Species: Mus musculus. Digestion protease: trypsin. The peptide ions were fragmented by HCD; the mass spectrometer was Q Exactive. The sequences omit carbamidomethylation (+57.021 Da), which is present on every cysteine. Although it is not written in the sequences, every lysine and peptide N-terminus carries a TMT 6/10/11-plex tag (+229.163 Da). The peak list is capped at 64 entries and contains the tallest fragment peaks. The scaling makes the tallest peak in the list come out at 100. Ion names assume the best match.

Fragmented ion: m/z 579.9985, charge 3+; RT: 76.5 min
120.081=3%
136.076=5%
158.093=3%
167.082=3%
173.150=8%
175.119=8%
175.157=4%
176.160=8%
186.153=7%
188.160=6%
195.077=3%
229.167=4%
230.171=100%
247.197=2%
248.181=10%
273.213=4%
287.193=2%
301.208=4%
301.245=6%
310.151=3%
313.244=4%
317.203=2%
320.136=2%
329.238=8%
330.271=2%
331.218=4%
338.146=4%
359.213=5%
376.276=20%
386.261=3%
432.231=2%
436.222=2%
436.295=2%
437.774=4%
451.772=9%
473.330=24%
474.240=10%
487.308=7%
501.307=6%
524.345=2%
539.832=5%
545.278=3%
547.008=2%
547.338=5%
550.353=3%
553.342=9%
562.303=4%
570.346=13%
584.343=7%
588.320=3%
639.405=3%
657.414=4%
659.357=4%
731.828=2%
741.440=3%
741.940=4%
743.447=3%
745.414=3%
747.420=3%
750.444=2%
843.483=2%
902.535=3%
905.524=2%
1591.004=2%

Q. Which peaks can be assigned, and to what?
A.
230.171 → tag ion
473.330 → y2
376.276 → y1
474.240 → b2
451.772 → b4^2+
584.343 → b7-98^2+
501.307 → b5^2+
359.213 → b1
547.338 → parent-98^3+
331.218 → a1
639.405 → y4-98
902.535 → b4
545.278 → b3

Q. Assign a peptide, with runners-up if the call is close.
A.
1. EDAKVPS[Phospho]PK (prob. 99%)

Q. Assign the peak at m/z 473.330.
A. The annotation at m/z 473.330 is y2, which stands for the last 2 residues (PK), charge 1+.

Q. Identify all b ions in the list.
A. b1, b2, b3, b4 and b5.

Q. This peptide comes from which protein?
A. Zinc finger protein 532 (Znf532, Q6NXK2), residues 869 to 877 (shared; other genes: 1).